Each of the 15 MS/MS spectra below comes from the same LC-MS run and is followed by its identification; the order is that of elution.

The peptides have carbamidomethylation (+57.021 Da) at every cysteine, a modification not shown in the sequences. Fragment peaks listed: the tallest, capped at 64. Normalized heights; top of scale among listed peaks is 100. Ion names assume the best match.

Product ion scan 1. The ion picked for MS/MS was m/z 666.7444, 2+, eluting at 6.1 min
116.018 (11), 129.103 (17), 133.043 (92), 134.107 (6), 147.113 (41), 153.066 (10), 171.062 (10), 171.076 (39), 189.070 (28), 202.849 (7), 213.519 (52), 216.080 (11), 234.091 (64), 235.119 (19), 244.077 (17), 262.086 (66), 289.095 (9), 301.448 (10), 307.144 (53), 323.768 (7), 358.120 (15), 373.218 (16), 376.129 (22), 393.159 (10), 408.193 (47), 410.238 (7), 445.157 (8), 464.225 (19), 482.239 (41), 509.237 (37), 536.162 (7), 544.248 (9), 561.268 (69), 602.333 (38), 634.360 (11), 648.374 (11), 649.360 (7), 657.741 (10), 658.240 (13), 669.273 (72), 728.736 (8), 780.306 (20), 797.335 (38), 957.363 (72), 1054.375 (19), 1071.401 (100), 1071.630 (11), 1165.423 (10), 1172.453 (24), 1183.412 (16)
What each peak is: 129.103 y1-18, 133.043 a1, 147.113 y1, 234.091 a2, 244.077 b2-18, 262.086 b2, 289.095 internal CQ, 307.144 y2, 358.120 b3-18, 376.129 b3, 408.193 y3, 509.237 y4, 536.162 b4, 657.741 precursor-18^2, 658.240 precursor-17^2, 669.273 y5, 780.306 y6-17, 797.335 y6, 957.363 y7, 1054.375 y8-17, 1071.401 y8, 1172.453 y9
Best match: CTNCQCTTCK (prob. 99%)
Stretches of unproven order: none

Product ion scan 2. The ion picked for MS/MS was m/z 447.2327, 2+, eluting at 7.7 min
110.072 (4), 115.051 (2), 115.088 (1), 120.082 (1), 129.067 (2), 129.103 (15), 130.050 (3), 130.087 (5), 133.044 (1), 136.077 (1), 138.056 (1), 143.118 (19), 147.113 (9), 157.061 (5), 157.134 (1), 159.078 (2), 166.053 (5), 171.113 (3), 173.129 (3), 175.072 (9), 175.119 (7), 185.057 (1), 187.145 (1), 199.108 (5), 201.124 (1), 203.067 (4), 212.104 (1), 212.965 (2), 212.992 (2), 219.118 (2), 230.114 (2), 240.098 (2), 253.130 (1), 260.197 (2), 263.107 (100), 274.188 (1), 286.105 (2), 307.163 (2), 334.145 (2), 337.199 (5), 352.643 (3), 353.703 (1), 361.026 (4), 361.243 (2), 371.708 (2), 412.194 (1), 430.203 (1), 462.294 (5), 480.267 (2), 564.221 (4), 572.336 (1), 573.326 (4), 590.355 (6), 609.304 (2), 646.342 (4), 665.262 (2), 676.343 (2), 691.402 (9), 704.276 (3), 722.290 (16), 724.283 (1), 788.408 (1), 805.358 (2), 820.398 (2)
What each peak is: 129.103 y1-18, 130.087 y1-17, 147.113 y1, 175.072 a2, 185.057 b2-18, 203.067 b2, 260.197 y2, 286.105 b3-18, 337.199 y6-18^2, 361.243 y3, 462.294 y4, 572.336 y5-18, 573.326 y5-17, 590.355 y5, 691.402 y6
Best match: DSTQTTIK (prob. 99%)
Stretches of unproven order: D1-S2

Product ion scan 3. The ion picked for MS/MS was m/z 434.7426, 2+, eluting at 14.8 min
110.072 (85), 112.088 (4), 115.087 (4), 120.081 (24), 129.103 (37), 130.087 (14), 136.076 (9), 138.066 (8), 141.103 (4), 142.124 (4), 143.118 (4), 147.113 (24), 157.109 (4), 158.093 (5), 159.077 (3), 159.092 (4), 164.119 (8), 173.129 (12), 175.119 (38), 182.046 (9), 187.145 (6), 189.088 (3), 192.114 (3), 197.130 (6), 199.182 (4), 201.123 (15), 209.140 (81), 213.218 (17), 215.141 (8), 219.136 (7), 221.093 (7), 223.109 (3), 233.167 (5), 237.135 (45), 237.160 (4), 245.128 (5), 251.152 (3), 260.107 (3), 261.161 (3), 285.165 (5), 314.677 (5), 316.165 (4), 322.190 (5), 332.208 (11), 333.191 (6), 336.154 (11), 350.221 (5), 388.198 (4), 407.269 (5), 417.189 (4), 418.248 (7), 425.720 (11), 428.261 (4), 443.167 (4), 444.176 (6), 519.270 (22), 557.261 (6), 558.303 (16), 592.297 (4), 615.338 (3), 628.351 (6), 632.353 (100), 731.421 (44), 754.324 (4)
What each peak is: 110.072 immonium H, 112.088 immonium R-17, 157.109 y1-18, 158.093 y1-17, 159.077 internal AS, 159.092 immonium W, 175.119 y1, 209.140 a2, 237.135 b2, 245.128 y2-17, 316.165 y3-17, 332.208 b3-18, 333.191 y3, 350.221 b3, 519.270 y4, 632.353 y5, 731.421 y6
Best match: HVIWASR (prob. 99%)
Stretches of unproven order: A5-S6

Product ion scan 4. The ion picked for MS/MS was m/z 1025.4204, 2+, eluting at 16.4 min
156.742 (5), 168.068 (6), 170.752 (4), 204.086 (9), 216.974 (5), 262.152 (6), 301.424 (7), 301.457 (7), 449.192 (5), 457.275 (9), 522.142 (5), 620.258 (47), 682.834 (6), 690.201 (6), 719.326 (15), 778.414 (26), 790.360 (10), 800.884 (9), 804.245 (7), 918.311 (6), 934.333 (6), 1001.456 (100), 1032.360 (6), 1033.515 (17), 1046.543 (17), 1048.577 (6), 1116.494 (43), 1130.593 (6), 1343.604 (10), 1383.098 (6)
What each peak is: 449.192 y3, 522.142 internal CSCN, 620.258 y5, 690.201 b6-17, 719.326 y6, 790.360 y7, 804.245 b7-17, 934.333 b8, 1001.456 y9, 1032.360 b9-17, 1116.494 y10, 1343.604 y12
Best match: ACSCNNNIDPNAVGNCNR (prob. 90%)
Stretches of unproven order: A1-N6, N7-I8, P10-N11, G14-N15, C16-R18

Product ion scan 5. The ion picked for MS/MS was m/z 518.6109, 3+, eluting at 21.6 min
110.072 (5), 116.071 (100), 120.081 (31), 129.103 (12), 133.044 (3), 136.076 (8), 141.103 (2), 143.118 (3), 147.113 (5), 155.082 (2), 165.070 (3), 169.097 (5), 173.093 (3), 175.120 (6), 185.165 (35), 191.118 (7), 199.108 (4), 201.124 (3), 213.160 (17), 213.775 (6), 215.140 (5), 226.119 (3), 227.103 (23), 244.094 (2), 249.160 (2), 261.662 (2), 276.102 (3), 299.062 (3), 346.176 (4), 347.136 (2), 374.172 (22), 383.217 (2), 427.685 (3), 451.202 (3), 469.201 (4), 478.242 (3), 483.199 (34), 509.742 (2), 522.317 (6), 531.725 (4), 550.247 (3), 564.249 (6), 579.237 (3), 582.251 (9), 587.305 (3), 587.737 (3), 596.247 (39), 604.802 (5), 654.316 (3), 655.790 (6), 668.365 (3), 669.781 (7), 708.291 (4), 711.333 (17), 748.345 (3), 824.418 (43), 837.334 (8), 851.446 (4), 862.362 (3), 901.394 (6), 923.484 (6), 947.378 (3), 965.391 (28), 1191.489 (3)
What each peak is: 110.072 immonium H, 120.081 immonium F, 175.120 y1, 191.118 a2, 261.662 y4^2, 522.317 y4, 668.365 y11^2, 851.446 y7
Best match: AFNELKNTNPHLR (prob. 90%)
Stretches of unproven order: A1-F2, N3-K6, N7-N9, P10-L12

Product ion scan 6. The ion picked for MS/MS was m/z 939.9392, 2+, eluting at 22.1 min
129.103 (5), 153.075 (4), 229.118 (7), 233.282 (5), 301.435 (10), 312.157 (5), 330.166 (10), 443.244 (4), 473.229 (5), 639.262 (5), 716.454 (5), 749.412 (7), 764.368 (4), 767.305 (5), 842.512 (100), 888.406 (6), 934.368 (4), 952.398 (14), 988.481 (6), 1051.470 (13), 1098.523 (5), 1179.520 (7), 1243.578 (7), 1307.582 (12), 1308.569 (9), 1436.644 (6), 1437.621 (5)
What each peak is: 129.103 y1-18, 229.118 b2, 312.157 b3-18, 330.166 b3, 443.244 b4, 639.262 y5, 767.305 y6, 952.398 y8, 1051.470 y9, 1179.520 y10, 1243.578 y12-64, 1307.582 y12, 1436.644 y13
Best match: VETLEGAQVNAQQM(+15.99)GCK (prob. 99%)
Stretches of unproven order: V1-E2, G6-A7, N10-A11, Q13-K17

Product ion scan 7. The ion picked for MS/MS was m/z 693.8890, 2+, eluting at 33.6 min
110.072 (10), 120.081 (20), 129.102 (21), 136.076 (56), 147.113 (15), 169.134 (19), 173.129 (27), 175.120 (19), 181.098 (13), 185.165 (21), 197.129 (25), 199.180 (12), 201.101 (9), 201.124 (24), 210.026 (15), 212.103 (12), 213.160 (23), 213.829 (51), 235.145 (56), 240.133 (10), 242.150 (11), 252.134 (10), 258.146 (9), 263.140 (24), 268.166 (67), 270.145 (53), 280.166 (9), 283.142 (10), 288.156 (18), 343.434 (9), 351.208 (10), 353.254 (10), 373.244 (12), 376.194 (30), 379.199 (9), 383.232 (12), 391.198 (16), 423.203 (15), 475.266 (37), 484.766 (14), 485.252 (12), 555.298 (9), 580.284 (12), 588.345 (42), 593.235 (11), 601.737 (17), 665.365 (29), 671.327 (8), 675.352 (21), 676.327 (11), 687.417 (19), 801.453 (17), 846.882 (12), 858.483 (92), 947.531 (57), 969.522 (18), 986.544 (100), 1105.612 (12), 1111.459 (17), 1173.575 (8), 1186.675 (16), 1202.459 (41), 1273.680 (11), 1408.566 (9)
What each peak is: 173.129 a2, 175.120 y1, 201.124 b2, 270.145 b3-18, 288.156 b3, 376.194 y3, 383.232 b4-18, 475.266 y4, 484.766 y9-18^2, 485.252 y9-17^2, 588.345 y5, 687.417 y6, 801.453 y7, 858.483 y8, 969.522 y9-17, 986.544 y9, 1186.675 y11, 1273.680 y12
Best match: ISSIQGNVIVSNR (prob. 99%)
Stretches of unproven order: S11-N12

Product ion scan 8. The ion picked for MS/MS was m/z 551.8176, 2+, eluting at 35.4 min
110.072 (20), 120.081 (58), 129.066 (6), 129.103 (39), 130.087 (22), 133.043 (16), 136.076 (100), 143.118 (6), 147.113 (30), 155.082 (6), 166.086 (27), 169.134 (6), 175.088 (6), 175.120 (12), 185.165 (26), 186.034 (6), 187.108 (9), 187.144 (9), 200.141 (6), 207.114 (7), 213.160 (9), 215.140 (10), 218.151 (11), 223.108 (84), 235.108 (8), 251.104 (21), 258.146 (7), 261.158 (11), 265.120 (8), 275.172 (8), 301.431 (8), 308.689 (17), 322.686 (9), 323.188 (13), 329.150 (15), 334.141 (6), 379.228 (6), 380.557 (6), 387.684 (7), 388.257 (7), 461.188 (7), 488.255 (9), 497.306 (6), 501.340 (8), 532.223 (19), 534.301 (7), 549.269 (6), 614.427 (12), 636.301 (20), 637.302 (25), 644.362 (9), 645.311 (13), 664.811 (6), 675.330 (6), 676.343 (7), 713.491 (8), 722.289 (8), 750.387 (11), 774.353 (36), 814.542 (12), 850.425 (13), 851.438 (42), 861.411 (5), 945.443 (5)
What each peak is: 129.066 b2, 129.103 y1-18, 130.087 y1-17, 133.043 immonium C(cam), 147.113 y1, 258.146 y2-17, 275.172 y2, 388.257 y3, 501.340 y4, 614.427 y5, 713.491 y6, 814.542 y7
Best match: AGCTVLLIQK (prob. 90%)
Stretches of unproven order: A1-G2

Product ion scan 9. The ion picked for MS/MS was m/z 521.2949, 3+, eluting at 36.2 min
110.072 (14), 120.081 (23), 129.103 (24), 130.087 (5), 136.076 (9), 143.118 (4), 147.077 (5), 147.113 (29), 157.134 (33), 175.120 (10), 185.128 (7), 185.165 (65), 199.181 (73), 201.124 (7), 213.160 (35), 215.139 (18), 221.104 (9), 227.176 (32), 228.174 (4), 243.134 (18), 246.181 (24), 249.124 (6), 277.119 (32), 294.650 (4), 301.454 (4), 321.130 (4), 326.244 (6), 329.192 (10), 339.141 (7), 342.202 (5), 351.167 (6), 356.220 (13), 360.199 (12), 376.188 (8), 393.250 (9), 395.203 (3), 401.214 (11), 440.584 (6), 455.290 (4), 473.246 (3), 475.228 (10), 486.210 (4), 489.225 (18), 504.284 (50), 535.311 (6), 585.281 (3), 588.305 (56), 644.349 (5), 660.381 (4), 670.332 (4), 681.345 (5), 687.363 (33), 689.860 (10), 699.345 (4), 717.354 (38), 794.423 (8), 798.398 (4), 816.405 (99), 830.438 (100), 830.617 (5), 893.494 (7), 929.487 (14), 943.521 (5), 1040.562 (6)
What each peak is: 110.072 immonium H, 175.120 y1, 215.139 a2, 243.134 b2, 401.214 y3, 535.311 y9^2, 644.349 y5, 660.381 y11^2
Best match: IEHILQAIKDPER (prob. 90%)
Stretches of unproven order: I1-E2, H3-I4, L5-I8, K9-D10, P11-E12
Apparently also in the isolation window: VILEIDNAR (2+), giving 213.160 b2, 326.244 b3, 360.199 y3, 455.290 b4, 475.228 y4, 717.354 y6, 830.438 y7

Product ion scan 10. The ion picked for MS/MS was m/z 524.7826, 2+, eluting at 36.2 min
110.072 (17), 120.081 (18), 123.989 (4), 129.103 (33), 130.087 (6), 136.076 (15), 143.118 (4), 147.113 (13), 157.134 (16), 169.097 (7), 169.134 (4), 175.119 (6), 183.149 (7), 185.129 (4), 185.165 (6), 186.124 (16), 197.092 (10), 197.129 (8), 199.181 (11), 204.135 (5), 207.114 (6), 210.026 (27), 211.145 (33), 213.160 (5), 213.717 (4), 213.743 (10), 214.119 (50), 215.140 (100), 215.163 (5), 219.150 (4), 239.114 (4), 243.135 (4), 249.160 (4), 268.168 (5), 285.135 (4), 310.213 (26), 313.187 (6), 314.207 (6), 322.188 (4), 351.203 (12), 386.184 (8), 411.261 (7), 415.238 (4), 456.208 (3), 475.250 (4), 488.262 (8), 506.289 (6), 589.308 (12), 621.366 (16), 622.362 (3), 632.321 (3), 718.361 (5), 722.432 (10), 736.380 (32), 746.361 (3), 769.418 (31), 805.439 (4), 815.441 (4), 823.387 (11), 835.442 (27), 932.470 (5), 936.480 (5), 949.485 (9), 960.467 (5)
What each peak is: 110.072 immonium H, 120.081 immonium F, 129.103 y1-18, 130.087 y1-17, 147.113 y1, 186.124 a2, 197.092 b2-17, 204.135 y2, 214.119 b2, 313.187 b3, 351.203 y3, 386.184 internal FTH, 475.250 y8^2, 488.262 y4, 589.308 y5, 718.361 y6-18, 736.380 y6, 835.442 y7, 932.470 y8-17, 949.485 y8
Best match: VNVFTHFGK (prob. 99%)
Stretches of unproven order: none

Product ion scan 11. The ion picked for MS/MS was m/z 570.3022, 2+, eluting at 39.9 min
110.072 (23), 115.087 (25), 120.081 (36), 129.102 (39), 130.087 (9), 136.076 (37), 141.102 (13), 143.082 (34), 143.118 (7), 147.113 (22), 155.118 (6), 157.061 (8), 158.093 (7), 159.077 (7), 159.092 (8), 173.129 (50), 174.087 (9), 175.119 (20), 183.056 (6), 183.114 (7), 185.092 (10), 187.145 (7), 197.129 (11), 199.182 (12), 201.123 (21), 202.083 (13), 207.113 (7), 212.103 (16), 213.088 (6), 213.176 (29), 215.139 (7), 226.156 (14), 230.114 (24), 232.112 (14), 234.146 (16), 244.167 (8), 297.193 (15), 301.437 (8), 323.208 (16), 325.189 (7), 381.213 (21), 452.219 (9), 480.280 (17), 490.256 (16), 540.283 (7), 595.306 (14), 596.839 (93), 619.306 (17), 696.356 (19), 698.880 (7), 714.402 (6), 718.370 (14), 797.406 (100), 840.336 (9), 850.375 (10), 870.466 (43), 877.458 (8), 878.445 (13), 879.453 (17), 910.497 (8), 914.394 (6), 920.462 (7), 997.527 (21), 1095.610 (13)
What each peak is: 115.087 a2, 120.081 immonium F, 129.102 y1-18, 130.087 y1-17, 143.082 b2, 147.113 y1, 212.103 b3-18, 230.114 b3, 234.146 y2, 325.189 b4-18, 381.213 y3, 480.280 y4, 490.256 y9-18^2, 595.306 y5, 696.356 y6, 797.406 y7, 910.497 y8, 997.527 y9
Best match: AASITTDVFSK (prob. 99%)
Stretches of unproven order: none

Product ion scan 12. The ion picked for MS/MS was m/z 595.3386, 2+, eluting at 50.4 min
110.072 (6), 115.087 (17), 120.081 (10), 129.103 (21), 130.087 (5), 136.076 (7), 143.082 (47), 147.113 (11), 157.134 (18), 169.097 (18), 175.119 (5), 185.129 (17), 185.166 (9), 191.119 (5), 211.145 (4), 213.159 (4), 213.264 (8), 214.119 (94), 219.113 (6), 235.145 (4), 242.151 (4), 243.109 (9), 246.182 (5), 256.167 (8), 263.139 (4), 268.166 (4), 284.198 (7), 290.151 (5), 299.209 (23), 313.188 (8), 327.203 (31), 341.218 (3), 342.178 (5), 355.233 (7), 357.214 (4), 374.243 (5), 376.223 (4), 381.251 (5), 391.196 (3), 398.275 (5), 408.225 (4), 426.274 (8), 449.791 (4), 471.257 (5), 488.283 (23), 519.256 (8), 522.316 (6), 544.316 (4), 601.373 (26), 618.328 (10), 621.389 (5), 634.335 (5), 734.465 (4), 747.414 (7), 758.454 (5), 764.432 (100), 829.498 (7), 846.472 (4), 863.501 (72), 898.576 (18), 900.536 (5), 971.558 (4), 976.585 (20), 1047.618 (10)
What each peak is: 120.081 immonium F, 175.119 y1, 191.119 a2, 219.113 b2, 290.151 b3, 544.316 y5, 758.454 y7, 829.498 y8, 900.536 y9, 971.558 y10
Best match: AFAAATIQAIGR (prob. 90%)
Stretches of unproven order: A1-F2, T6-I7, Q8-G11
Apparently also in the isolation window: AAALVYLNQVK (2+), giving 143.082 b2, 147.113 y1, 214.119 b3, 246.182 y2, 327.203 b4, 374.243 y3, 426.274 b5, 488.283 y4, 764.432 y6, 863.501 y7, 976.585 y8, 1047.618 y9

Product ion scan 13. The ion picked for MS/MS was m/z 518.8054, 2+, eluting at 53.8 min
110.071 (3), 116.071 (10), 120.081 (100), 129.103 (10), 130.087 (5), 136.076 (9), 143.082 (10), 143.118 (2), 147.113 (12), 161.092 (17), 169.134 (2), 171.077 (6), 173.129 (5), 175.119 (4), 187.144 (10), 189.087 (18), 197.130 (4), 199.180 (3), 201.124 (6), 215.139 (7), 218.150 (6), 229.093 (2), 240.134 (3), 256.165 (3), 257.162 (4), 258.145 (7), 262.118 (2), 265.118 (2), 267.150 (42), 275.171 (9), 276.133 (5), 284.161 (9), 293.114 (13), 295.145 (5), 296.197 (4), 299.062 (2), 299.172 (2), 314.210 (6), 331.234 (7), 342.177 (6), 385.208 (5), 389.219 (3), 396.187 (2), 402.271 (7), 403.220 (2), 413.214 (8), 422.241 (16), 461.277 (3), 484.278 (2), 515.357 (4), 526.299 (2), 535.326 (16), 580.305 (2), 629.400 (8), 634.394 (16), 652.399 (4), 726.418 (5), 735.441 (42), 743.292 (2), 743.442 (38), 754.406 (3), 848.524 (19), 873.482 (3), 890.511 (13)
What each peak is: 120.081 immonium F, 129.103 y1-18, 130.087 y1-17, 147.113 y1, 161.092 a2, 171.077 b2-18, 173.129 internal TV-28, 187.144 internal TI-28, 189.087 b2, 197.130 internal TI-18, 201.124 internal TV, 215.139 internal TI, 257.162 y2-18, 258.145 y2-17, 275.171 y2, 276.133 internal FQ, 284.161 b3-18, 296.197 internal ITV-18, 314.210 internal ITV, 385.208 b4-18, 389.219 internal LFQ, 403.220 b4, 422.241 y3, 461.277 internal TVLF, 484.278 b5-18, 535.326 y4, 634.394 y5, 735.441 y6, 848.524 y7, 873.482 b8-17
Best match: STITVLFQK (prob. 99%)
Stretches of unproven order: S1-T2

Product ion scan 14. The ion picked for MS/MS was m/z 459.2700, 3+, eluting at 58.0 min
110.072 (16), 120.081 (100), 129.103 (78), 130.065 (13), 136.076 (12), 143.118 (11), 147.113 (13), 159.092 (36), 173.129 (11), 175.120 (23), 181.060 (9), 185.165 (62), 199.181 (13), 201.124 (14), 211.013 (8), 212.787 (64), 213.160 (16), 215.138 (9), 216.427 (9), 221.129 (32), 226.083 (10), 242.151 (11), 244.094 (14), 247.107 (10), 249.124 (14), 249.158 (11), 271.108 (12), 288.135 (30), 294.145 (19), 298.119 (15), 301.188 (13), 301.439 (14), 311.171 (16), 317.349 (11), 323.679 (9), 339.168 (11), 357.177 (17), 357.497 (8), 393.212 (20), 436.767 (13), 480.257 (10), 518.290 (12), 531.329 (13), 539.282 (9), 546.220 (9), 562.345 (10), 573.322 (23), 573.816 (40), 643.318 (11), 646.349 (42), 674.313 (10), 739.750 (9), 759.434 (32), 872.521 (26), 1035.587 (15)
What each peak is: 136.076 immonium Y, 175.120 y1, 185.165 a2, 213.160 b2, 323.679 y5^2, 436.767 y7^2, 518.290 y8^2, 531.329 y4, 573.322 y9-18^2, 573.816 y9-17^2, 646.349 y5, 759.434 y6, 872.521 y7, 1035.587 y8
Best match: VLQYLIDEVKR (prob. 99%)
Stretches of unproven order: V1-L2, E8-K10

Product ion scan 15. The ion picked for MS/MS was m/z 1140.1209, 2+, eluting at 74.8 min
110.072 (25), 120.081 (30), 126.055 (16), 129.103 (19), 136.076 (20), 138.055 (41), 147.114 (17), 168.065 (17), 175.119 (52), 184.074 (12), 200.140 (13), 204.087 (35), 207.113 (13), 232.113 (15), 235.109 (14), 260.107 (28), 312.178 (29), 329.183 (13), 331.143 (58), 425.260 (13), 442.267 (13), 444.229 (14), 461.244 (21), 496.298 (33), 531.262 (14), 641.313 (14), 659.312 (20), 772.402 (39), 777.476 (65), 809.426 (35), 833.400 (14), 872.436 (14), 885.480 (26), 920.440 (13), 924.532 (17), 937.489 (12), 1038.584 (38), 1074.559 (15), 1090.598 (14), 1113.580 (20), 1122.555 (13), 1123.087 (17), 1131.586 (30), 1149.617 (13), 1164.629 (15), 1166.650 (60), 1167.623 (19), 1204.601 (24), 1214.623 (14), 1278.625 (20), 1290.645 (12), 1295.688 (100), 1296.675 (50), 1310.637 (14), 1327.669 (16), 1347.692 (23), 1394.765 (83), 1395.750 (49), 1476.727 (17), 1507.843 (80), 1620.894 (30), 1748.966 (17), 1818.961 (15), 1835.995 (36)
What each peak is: 110.072 immonium H, 120.081 immonium F, 175.119 y1, 232.113 a2, 260.107 b2, 312.178 y2, 329.183 internal LSQ, 331.143 b3, 425.260 y3, 442.267 internal LSQL, 444.229 b4, 496.298 y4, 531.262 b5, 641.313 b6-18, 659.312 b6, 772.402 b7, 777.476 y7, 885.480 b8, 924.532 y8, 1038.584 y9, 1113.580 b10, 1131.586 precursor-17^2, 1149.617 y10-17, 1166.650 y10, 1295.688 y11, 1394.765 y12, 1507.843 y13, 1620.894 y14, 1748.966 y15, 1818.961 y16-17, 1835.995 y16
Best match: CVALSQLLVEQNFPAIAIHR (prob. 99%)
Stretches of unproven order: C1-V2, P14-I16

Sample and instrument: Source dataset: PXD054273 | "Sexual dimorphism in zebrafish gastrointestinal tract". Organism(s): Danio rerio. Proteins were cut into peptides with trypsin. Recorded with HCD fragmentation (instrument: Q Exactive HF).